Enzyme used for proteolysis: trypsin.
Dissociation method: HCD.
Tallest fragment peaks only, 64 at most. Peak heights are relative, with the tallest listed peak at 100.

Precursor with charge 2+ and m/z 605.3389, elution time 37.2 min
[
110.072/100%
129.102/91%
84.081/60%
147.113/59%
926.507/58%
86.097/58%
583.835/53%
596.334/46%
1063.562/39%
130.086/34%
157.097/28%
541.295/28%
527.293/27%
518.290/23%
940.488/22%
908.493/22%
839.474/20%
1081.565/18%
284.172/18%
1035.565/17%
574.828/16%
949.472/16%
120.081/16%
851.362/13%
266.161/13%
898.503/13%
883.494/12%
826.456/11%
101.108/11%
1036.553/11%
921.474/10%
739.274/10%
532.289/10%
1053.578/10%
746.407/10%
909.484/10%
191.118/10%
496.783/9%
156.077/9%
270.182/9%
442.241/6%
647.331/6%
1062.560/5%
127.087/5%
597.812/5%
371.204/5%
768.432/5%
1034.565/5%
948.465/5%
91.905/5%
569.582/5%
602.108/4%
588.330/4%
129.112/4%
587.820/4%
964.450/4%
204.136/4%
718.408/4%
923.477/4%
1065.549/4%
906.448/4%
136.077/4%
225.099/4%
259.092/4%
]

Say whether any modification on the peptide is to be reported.
Reportable modification: yes; carbamylation on the N-terminus.

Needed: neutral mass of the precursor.
By the relation M = (m/z − 1.00728) × 2, M is 1208.663 Da.

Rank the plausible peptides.
* [Carbamyl]-ILNVREASHK (near certain, 99%)

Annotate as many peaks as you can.
y1 +K	147.113
y2 +H	284.172
y3 +S	371.204
y4 +A	442.241
y7 +VRE	826.456
y8 +N	940.488
y9 +L	1053.578
y9++	527.293
b1 +[Carbamyl]-I	157.097
b2 +L	270.182
b6	768.432
b7 +A	839.474
b8 +S	926.507
b9 +H	1063.562
b9++	532.289
y1-NH3	130.086
y2-H2O	266.161
y8-NH3	923.477
y9-H2O	1035.565
y9-NH3	1036.553
y9-H2O++	518.290
b8-H2O	908.493
b8-NH3	909.484
a1	129.102
p-H2O++	596.334
int. SH	225.099
immonium K-NH3	84.081
immonium L/I	86.097
immonium K	101.108
immonium H	110.072
immonium R	129.112

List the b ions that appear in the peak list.
b1, b2, b6, b7, b8 and b9.